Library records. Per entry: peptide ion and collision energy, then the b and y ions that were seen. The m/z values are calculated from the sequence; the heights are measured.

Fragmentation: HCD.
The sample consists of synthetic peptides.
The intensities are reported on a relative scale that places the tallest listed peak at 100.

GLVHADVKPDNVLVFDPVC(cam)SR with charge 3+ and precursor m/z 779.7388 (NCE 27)
(175.119 | 16) [y1+]
(407.240 | 13) [b4+]
(593.304 | 11) [b6+]
(618.303 | 100) [y5+]
(623.333 | 33) [b12++]
(679.875 | 29) [b13++]
(692.373 | 20) [b7+]
(729.409 | 27) [b14++]
(733.330 | 29) [y6+]
(820.468 | 15) [b8+]
(860.457 | 13) [b16++]
(872.956 | 9) [y15++]
(880.398 | 81) [y7+]
(930.470 | 9) [y16++]
(965.988 | 19) [y17++]
(979.467 | 57) [y8+]
(1032.547 | 10) [b10+]
(1034.518 | 21) [y18++]
(1038.533 | 14) [b19++]
(1084.052 | 8) [y19++]
(1092.551 | 37) [y9+]

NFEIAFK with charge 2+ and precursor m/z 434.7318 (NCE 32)
(147.113 | 65) [y1+]
(239.655 | 1) [y4++]
(262.119 | 17) [b2+]
(294.181 | 92) [y2+]
(365.218 | 100) [y3+]
(377.710 | 2) [y6++]
(391.161 | 11) [b3+]
(478.302 | 91) [y4+]
(504.245 | 1) [b4+]
(575.282 | 1) [b5+]
(607.345 | 59) [y5+]
(754.413 | 13) [y6+]

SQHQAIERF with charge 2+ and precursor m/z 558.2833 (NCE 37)
(166.086 | 6) [y1+]
(216.098 | 14) [b2+]
(322.187 | 17) [y2+]
(353.157 | 25) [b3+]
(382.208 | 3) [y6++]
(450.738 | 42) [y7++]
(451.230 | 28) [y3+]
(481.215 | 8) [b4+]
(552.253 | 6) [b5+]
(564.314 | 23) [y4+]
(635.351 | 89) [y5+]
(763.410 | 100) [y6+]
(900.469 | 67) [y7+]

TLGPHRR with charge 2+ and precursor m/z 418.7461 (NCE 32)
(175.119 | 100) [y1+]
(215.139 | 30) [b2+]
(272.160 | 15) [b3+]
(283.169 | 13) [y4++]
(311.680 | 48) [y5++]
(368.222 | 20) [y6++]
(622.353 | 21) [y5+]
(662.373 | 14) [b6+]

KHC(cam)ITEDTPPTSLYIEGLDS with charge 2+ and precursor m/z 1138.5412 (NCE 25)
(221.077 | 4) [y2+]
(266.161 | 6) [b2+]
(391.182 | 7) [y4+]
(520.225 | 28) [y5+]
(539.276 | 9) [b4+]
(633.309 | 22) [y6+]
(640.324 | 7) [b5+]
(684.317 | 5) [b12++]
(740.859 | 24) [b13++]
(769.366 | 7) [b6+]
(796.372 | 19) [y7+]
(822.390 | 79) [b14++]
(878.932 | 66) [b15++]
(884.393 | 26) [b7+]
(943.454 | 100) [b16++]
(971.964 | 81) [b17++]
(985.441 | 71) [b8+]
(1028.506 | 85) [b18++]
(1082.494 | 12) [b9+]
(1086.020 | 78) [b19++]
(1194.589 | 5) [y11+]
(1280.594 | 6) [b11+]
(1291.642 | 32) [y12+]
(1367.626 | 4) [b12+]
(1480.710 | 10) [b13+]

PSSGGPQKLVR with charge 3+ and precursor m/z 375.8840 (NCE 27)
(175.119 | 13) [y1+]
(185.092 | 6) [b2+]
(194.139 | 1) [y3++]
(258.187 | 2) [y4++]
(272.124 | 1) [b3+]
(274.187 | 10) [y2+]
(329.146 | 1) [b4+]
(370.742 | 12) [y6++]
(386.167 | 13) [b5+]
(387.271 | 30) [y3+]
(399.253 | 13) [y7++]
(427.764 | 24) [y8++]
(471.280 | 47) [y9++]
(476.267 | 1) [b10++]
(483.220 | 1) [b6+]
(514.796 | 100) [y10++]
(515.366 | 20) [y4+]
(611.278 | 3) [b7+]
(643.425 | 7) [y5+]
(740.478 | 7) [y6+]
(797.499 | 3) [y7+]
(854.521 | 9) [y8+]

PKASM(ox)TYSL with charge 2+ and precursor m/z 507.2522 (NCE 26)
(132.102 | 37) [y1+]
(219.134 | 100) [y2+]
(226.155 | 13) [b2+]
(297.192 | 3) [b3+]
(316.657 | 1) [b6++]
(382.197 | 6) [y3+]
(398.189 | 11) [b7++]
(441.705 | 31) [b8++]
(483.245 | 3) [y4+]
(531.260 | 8) [b5+]
(630.280 | 1) [y5+]
(632.307 | 21) [b6+]
(717.312 | 1) [y6+]
(788.349 | 2) [y7+]
(795.371 | 66) [b7+]
(882.403 | 37) [b8+]
(916.444 | 4) [y8+]

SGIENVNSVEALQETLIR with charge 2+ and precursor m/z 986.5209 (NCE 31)
(175.119 | 36) [y1+]
(258.145 | 23) [b3+]
(288.203 | 17) [y2+]
(501.230 | 13) [b5+]
(502.335 | 17) [y4+]
(600.299 | 22) [b6+]
(631.377 | 22) [y5+]
(759.436 | 23) [y6+]
(872.520 | 21) [y7+]
(943.557 | 36) [y8+]
(1072.600 | 71) [y9+]
(1171.668 | 31) [y10+]
(1258.700 | 45) [y11+]
(1372.743 | 100) [y12+]
(1585.854 | 14) [y14+]

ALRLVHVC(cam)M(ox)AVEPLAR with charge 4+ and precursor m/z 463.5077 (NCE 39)
(175.119 | 33) [y1+]
(185.128 | 5) [b2+]
(228.650 | 16) [y4++]
(246.156 | 21) [y2+]
(317.185 | 2) [b8+++]
(341.230 | 5) [b3+]
(345.724 | 47) [b6++]
(359.240 | 24) [y3+]
(395.258 | 25) [b7++]
(454.314 | 3) [b4+]
(456.293 | 100) [y4+]
(475.274 | 82) [b8++]
(548.791 | 40) [b9++]
(553.382 | 16) [b5+]
(584.310 | 11) [b10++]
(585.336 | 20) [y5+]
(684.404 | 2) [y6+]
(690.441 | 32) [b6+]
(698.365 | 1) [b12++]
(789.509 | 15) [b7+]
(949.540 | 1) [b8+]